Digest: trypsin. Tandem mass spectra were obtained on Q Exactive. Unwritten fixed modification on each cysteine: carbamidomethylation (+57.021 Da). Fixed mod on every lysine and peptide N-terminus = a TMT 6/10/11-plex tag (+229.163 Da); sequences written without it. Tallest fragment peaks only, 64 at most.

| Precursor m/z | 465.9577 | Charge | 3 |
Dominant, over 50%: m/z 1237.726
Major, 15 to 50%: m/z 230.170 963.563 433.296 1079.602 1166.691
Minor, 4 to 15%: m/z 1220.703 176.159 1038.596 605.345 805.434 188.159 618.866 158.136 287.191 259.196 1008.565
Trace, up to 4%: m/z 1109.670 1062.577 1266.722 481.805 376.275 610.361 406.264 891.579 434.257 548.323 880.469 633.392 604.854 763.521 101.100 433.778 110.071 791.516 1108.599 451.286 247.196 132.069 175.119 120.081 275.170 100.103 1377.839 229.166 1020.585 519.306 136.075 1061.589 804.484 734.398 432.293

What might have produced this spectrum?
GFKGDGK (99%)

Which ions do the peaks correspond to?
| m/z | ion |
|---|---|
| 230.17 | intact tag |
| 963.56 | b5 |
| 433.30 | y2 |
| 605.35 | y4 |
| 287.19 | b1 |
| 259.20 | a1 |
| 1109.67 | y6 |
| 481.81 | y5++ |
| 376.28 | y1 |
| 406.26 | a2 |
| 434.26 | b2 |
| 548.32 | y3 |
| 763.52 | a3 |
| 791.52 | b3 |
| 120.08 | F immonium |
| 1020.59 | b6 |

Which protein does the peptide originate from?
EGF-like domain-containing protein (NEMVEDRAFT_v1g67572, A7RGE3), residues 15 to 21.